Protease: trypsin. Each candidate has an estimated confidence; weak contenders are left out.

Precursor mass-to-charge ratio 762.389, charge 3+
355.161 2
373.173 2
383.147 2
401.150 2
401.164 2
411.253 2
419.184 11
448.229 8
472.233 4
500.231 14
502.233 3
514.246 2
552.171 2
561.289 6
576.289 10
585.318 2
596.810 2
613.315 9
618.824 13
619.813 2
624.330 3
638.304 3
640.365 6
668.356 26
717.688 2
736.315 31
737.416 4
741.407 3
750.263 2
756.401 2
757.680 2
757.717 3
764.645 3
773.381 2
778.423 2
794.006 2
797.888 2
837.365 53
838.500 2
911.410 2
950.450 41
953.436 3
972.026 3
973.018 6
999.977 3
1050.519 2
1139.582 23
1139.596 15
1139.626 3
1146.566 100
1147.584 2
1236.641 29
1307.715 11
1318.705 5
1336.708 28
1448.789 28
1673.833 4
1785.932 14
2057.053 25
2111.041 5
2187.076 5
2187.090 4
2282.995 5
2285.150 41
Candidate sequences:
1. VEDGVIKPATEPVITC(cam)QC(cam)IR 99%
Calculated monoisotopic mass: 2284.1555 Da; Matched intensity: 74%; Bond coverage: 14 of 19; Order taken from the database: V1-E2, D3-G4, P8-T10, C18-I19
Ion assignments: 401.164 -> b4+ | 419.184 -> y6++ | 448.229 -> y3+ | 500.231 -> b5+ | 561.289 -> b11-H2O++ | 576.289 -> y4+ | 585.318 -> a6+ | 613.315 -> b6+ | 618.824 -> b12++ | 638.304 -> y10++ | 668.356 -> b13++ | 736.315 -> y5+ | 741.407 -> b7+ | 837.365 -> y6+ | 950.450 -> y7+ | 1139.596 -> b11+ | 1146.566 -> y9+ | 1236.641 -> b12+ | 1448.789 -> b14+ | 1785.932 -> y15+ | 2057.053 -> y18+ | 2111.041 -> b19+ | 2285.150 -> parent+